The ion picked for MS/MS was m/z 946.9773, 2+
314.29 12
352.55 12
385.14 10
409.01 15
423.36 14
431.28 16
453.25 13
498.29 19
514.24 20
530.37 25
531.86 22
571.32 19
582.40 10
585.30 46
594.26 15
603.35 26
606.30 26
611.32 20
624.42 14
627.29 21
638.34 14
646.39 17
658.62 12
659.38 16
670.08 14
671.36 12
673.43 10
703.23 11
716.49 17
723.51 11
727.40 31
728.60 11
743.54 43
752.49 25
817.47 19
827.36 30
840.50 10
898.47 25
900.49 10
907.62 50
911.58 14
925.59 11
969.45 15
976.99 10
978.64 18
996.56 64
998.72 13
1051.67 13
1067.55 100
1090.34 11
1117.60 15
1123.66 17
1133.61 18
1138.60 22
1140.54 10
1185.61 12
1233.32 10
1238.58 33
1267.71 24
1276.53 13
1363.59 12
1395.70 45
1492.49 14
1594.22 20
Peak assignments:
ion	m/z
y14	1395.70
y8	743.54
y5	530.37
b5	498.29
b10-H2O	969.45
y13++	670.08
b7-H2O	638.34
b3	314.29
b14	1363.59
b4	385.14
b9-H2O	840.50
What it could be:
1. LAEAIGTDSEYAAAGAVQR - good, 90%
Chemical formula: C80H129N23O30 | Calculated mass: 1891.9276 Da | Mass error: +6.6 ppm | Backbone bonds with an ion: 6 of 18 | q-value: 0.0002 | Measured neutral mass: 1891.940 Da | Stretches of unproven order: L1-E3, T7-Y11, G15-R19

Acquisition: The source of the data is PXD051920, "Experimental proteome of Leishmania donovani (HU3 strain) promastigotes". In terms of species, the sample is from Leishmania donovani. The sample: strain: HU3; material: promastigote cells; time: mid-logarithmic growth phase; medium: RPMI with 10% fetal bovine serum and hemin. Proteolysis was carried out with trypsin. The measurements were made on LTQ Orbitrap Velos. Expect fragment mass errors of up to 0.5 m/z.